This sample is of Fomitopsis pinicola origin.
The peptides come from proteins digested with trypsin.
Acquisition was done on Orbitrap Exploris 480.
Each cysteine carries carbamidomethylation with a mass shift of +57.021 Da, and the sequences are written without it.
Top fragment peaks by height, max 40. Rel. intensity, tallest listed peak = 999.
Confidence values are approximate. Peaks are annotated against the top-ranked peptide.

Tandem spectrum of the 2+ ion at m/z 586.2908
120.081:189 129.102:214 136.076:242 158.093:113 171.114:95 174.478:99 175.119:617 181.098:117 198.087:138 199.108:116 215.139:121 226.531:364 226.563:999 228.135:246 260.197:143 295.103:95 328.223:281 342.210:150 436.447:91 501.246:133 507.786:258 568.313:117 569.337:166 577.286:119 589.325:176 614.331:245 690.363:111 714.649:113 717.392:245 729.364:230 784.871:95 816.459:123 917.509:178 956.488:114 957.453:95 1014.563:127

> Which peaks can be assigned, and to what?
y1 +R = 175.119, y3 +YY = 501.246, y4 +L = 614.331, y5 +D = 729.364, y7 +NL = 956.488, y1-NH3 = 158.093, b2-H2O = 198.087, precursor-H2O^2 = 577.286, immonium Y = 136.076

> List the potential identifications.
1) QSNLDLYYR (prob. 99%)
Likely interfering peptide: SAPTVQSLVDR, charge 2, m/z 586.82; its peaks: y6 = 717.392, y7 = 816.459, y8 = 917.509, y9 = 1014.563